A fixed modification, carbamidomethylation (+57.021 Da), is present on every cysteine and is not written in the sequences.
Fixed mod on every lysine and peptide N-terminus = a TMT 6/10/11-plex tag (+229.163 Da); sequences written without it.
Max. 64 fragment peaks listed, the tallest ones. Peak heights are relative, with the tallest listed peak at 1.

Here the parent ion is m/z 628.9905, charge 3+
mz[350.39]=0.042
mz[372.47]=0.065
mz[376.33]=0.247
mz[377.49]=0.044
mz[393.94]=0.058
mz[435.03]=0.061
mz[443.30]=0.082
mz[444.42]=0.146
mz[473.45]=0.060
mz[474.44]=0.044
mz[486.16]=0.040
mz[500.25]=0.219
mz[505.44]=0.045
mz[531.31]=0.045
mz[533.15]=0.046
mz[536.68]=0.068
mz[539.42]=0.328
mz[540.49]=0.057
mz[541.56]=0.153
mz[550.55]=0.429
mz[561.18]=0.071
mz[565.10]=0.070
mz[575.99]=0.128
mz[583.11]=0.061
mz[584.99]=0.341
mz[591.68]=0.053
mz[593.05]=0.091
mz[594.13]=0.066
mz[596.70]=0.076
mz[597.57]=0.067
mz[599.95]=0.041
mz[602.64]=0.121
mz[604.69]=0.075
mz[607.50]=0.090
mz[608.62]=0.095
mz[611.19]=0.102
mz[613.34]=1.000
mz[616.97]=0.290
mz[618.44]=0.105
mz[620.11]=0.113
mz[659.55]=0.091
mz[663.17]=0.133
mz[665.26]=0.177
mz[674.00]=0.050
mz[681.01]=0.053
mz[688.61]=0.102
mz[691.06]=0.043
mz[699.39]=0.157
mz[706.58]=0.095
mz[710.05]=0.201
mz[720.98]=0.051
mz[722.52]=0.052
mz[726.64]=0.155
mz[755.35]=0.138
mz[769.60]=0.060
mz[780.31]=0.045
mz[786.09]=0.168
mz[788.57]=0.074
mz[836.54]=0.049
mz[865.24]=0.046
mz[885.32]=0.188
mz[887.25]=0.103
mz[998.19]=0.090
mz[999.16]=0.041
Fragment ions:
y1: 376.33
y1 isotope: 377.49
b6^2+: 443.30
y5^2+: 444.42
b3-H2O or b7^2+: 500.25
y2: 539.42
y2 isotope: 540.49
b8^2+: 550.55
b9-H2O^2+: 584.99
y8^2+: 611.19
b4: 665.26
y3: 699.39
b11^2+: 755.35
y4: 786.09
b6: 885.32
y5: 887.25
First choice: SSNFGYITSCYK (prob. 99%)
Elemental formula: C79[13C]8H131N17[15N]2O25S
Theoretical neutral mass: 1883.9493 Da
Cleavages seen: 7 of 11
Source protein: PAN2-PAN3 deadenylation complex subunit PAN3 (PAN3, Q58A45)
Location: 497-508
Order not shown by the fragments: S1-F4, G5-Y6

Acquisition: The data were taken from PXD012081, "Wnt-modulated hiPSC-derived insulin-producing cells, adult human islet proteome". The sample was sourced from Homo sapiens. Sample conditions: run type: fraction series; material: hiPSC-derived pancreatic endocrine cells and adult pancreatic islets (mixed in TMT pool); extract: basic pH reversed-phase peptide fraction. Proteolysis was carried out with trypsin. How were the spectra acquired? On Orbitrap Fusion, using CID. The fragment scans are low resolution (about ±0.5 m/z).